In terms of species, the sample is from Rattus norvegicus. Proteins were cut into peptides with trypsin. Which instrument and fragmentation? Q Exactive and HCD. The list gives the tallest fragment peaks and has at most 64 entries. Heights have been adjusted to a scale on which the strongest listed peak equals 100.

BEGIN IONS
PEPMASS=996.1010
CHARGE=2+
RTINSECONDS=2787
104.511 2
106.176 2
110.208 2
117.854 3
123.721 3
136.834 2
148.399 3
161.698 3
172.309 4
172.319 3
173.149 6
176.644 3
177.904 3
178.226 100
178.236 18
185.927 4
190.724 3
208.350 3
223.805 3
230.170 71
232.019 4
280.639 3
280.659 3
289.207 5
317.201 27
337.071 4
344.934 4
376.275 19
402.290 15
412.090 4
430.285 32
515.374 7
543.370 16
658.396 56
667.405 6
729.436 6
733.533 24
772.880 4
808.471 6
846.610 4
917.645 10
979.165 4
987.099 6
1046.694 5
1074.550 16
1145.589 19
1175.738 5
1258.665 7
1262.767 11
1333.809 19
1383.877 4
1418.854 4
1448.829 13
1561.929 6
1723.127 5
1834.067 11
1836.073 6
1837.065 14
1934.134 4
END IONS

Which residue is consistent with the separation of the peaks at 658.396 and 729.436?
The spacing comes out at 71.040. That corresponds to alanine (A), residue mass 71.037.

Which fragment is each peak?
376.275 is y1, 733.533 is y2, 846.610 is y3, 917.645 is y4, 1046.694 is y5, 1175.738 is y6, 1262.767 is y7, 1333.809 is y8, 667.405 is y8++, 1448.829 is y9, 1561.929 is y10, 317.201 is b1, 430.285 is b2, 543.370 is b3, 658.396 is b4, 729.436 is b5, 1074.550 is b8, 1145.589 is b9, 1258.665 is b10, 808.471 is b11++, 289.207 is a1, 402.290 is a2, 515.374 is a3, 987.099 is prec-H2O++, 230.170 is intact tag

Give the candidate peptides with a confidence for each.
1) (tmt)-SLLDASEEAIK(tmt)K(tmt): 99%

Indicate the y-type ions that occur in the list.
y1, y2, y3, y4, y5, y6, y7, y8, y9 and y10.